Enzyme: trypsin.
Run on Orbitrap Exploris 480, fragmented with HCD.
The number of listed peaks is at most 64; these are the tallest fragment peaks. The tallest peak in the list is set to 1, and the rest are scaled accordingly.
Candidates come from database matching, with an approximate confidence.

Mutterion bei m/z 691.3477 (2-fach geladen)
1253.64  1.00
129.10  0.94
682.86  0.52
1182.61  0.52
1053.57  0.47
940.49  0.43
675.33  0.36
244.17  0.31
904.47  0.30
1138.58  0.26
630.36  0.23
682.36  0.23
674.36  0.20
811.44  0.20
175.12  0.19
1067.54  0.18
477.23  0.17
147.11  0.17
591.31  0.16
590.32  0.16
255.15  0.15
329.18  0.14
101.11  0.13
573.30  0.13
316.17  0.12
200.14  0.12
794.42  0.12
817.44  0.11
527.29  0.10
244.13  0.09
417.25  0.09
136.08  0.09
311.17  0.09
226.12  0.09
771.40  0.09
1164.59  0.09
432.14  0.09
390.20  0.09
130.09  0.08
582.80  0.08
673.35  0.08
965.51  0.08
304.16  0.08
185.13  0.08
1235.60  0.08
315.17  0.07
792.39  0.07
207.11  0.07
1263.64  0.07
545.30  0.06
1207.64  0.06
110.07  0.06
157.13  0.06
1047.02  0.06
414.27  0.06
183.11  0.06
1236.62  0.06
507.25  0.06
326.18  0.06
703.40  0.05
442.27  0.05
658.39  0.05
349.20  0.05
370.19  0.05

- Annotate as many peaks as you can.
  y1+ +K	147.11
y4+ +GGE	390.20
y5+ +S	477.23
y6+ +L	590.32
y7+ +I	703.40
y8+ +N	817.44
y9+ +S	904.47
y10+ +Y	1067.54
y11+ +A	1138.58
b2+ +KD	244.13
b3+ +A	315.17
b7+	792.39
b12+	1235.60
y1-H2O+	129.10
y1-NH3+	130.09
y6-NH3+	573.30
b2-H2O+	226.12
a1+	101.11
immonium Y	136.08

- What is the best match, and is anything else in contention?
  KDAYSNILSGGEK
Est. probability: 90%
Other contenders: n/a

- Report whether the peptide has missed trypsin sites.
  Missed after K1; count 1.

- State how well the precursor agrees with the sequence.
  theoretical_mz=691.3515; error=-5.5 ppm.

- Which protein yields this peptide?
  ATP/GTP-binding site motif A (P-loop):ABC transporter:AAA ATPase (MMP1630, Q6LWS6, Methanococcus maripaludis), residues 132 to 144.